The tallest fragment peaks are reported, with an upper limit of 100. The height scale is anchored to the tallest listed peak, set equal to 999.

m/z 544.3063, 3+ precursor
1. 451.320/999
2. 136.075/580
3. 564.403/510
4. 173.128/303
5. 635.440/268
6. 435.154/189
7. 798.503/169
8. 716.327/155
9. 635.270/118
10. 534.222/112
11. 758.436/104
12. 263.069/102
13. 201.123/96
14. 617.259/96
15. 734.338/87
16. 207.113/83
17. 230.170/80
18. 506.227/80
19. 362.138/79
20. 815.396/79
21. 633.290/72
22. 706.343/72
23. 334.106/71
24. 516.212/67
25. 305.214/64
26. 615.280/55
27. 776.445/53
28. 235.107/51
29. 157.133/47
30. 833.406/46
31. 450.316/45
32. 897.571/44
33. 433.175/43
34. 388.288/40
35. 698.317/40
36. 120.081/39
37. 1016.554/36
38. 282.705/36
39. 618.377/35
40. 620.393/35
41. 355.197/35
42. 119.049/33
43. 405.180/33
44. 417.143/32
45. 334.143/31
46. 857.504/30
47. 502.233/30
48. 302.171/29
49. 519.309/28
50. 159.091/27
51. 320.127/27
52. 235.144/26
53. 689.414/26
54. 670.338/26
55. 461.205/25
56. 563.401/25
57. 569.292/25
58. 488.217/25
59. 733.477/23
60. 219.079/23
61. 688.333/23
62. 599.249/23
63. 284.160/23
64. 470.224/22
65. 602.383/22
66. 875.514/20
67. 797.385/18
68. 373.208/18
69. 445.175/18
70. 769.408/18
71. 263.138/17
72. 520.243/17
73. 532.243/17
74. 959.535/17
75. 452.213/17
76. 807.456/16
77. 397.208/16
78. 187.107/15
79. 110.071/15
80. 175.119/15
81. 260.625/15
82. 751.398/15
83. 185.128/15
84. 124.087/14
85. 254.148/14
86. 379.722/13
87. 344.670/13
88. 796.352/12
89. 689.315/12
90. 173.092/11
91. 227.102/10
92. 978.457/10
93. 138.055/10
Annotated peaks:
136.075 imm(Y)
157.133 int AL-CO
173.092 int TA
173.128 a2
185.128 int AL
201.123 b2
207.113 int YA-CO
219.079 int AM[+15.9949]
235.107 int YA
235.144 int VY-CO
263.069 int M[+15.9949]D
263.138 int VY
282.705 y2 2+
284.160 b3-H2O
302.171 b3
305.214 intact tag
320.127 int TAM[+15.9949]
334.106 int AM[+15.9949]D
355.197 b4-H2O
362.138 int M[+15.9949]DV
373.208 b4
433.175 int AM[+15.9949]DV
435.154 int TAM[+15.9949]D
451.320 y1
461.205 int M[+15.9949]DVV
502.233 b5-H2O
520.243 b5
564.403 y2
617.259 b6-H2O
635.270 b6
635.440 y3
670.338 b7-CH4SO
706.343 a7
716.327 b7-H2O
734.338 b7
769.408 b8-CH4SO
798.503 y4
815.396 b8-H2O
833.406 b8
897.571 y5
978.457 b9-H2O
Match: TVTAM[+15.9949]DVVYALK[+304.2071]
Probability correct: 99%
Competing matches: nothing close
PTMs: oxidation on M5 and a TMTpro tag on K12 | Chemical formula: C67[13C]7H124N14[15N]2O22S | Precursor mass error: -0.1 ppm | Share of listed intensity explained: 74% | Stretches of unproven order: T1-V2

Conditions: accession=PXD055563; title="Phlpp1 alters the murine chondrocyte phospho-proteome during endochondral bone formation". The sample comes from Mus musculus. Digestion protease: trypsin. The mass spectrometer used for acquisition was Orbitrap Fusion Lumos.